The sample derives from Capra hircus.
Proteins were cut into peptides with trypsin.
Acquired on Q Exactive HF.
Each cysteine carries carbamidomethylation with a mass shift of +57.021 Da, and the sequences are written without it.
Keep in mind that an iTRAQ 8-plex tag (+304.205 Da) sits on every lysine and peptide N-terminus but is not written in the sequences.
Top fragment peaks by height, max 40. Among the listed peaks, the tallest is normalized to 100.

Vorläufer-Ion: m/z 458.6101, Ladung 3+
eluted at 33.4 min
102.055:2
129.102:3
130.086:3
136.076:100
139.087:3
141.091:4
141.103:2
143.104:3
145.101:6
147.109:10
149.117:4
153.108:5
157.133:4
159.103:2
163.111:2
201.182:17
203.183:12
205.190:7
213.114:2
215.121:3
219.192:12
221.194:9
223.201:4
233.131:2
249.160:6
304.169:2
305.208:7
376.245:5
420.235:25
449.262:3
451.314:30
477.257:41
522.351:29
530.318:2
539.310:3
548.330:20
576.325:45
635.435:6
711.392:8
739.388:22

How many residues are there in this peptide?
The peptide has 7 residues.

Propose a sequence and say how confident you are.
AAEYIAK
Chance of being right: 0.95

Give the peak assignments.
102.055: imm E
136.076: imm Y
305.208: whole tag
376.245: b_1
451.314: y_1
522.351: y_2
548.330: a_3
576.325: b_3
635.435: y_3
711.392: a_4
739.388: b_4

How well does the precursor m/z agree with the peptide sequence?
theoretical_mz=458.6131; error=-6.6 ppm.